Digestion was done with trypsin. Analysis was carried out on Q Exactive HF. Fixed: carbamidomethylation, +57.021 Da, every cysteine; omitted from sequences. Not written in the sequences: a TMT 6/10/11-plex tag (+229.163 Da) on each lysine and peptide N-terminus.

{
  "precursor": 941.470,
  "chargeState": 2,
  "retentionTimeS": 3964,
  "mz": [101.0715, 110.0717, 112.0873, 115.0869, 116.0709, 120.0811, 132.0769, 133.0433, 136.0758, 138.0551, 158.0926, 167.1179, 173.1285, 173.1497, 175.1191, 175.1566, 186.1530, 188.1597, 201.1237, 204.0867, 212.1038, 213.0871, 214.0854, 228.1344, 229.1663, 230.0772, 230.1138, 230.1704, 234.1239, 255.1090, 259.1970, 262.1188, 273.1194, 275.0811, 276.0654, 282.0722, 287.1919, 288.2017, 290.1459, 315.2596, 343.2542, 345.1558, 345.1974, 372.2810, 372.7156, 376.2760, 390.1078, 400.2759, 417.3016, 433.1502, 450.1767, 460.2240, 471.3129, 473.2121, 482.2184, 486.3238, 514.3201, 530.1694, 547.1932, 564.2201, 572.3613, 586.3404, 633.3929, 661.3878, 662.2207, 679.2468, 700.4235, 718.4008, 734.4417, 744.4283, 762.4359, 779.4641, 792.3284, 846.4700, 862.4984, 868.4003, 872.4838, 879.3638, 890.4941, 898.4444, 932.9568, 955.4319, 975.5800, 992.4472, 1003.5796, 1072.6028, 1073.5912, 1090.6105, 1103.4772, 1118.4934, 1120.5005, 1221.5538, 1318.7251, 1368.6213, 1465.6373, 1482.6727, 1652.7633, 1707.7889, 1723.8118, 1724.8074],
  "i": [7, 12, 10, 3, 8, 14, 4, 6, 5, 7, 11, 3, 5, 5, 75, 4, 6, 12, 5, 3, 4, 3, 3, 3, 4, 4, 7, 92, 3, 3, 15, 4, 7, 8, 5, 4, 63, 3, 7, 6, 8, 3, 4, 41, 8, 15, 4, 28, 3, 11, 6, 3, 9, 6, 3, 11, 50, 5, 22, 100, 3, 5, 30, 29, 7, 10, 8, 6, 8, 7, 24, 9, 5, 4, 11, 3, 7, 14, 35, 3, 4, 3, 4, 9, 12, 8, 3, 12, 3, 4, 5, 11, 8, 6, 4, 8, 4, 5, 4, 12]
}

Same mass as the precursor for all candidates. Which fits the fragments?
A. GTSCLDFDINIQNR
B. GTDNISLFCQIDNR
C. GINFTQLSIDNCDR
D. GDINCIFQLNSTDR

C, i.e. GINFTQLSIDNCDR. How many b and y ions does each candidate match? 3 for A, 3 for B, 21 for C and 4 for D.

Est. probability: 99%
Peak annotations:
564.22  y_4
230.17  tag ion
175.12  y_1
287.19  b_1
514.32  b_3
372.28  a_2
890.49  b_6
633.39  a_4
661.39  b_4
400.28  b_2
762.44  b_5
547.19  y_4-NH3
259.20  a_1
879.36  y_7
120.08  immonium F
1003.58  b_7
1090.61  b_8
158.09  y_1-NH3
486.32  a_3
862.50  a_6
1221.55  y_10
433.15  y_3-NH3
112.09  immonium R-NH3
679.25  y_5
992.45  y_8
275.08  NC internal
734.44  a_5
1482.67  y_12
1318.73  b_10
1072.60  b_8-H2O
230.11  TQ internal
273.12  y_2-NH3
872.48  b_6-H2O
744.43  b_5-H2O
662.22  y_5-NH3
290.15  y_2
101.07  immonium Q
1368.62  y_11
133.04  immonium C(cam)
450.18  y_3
1120.50  y_9
173.13  LS-CO internal
201.12  LS internal
276.07  CD internal
792.33  y_6
932.96  prec-NH3++
262.12  NF internal
212.10  TQ-H2O internal
975.58  a_7
390.11  DNC internal
230.08  DN internal
1465.64  y_12-NH3
1073.59  b_8-NH3
1103.48  y_9-NH3
234.12  NF-CO internal
228.13  IN internal
Probably mixed in: LQTQPPSLSGQPPM(ox)YSGTLDCFR (3+, m/z 942.47): b_2 471.31, y_3 482.22, b_3 572.36, b_4 700.42, y_7 868.40, y_8 955.43, y_9 1118.49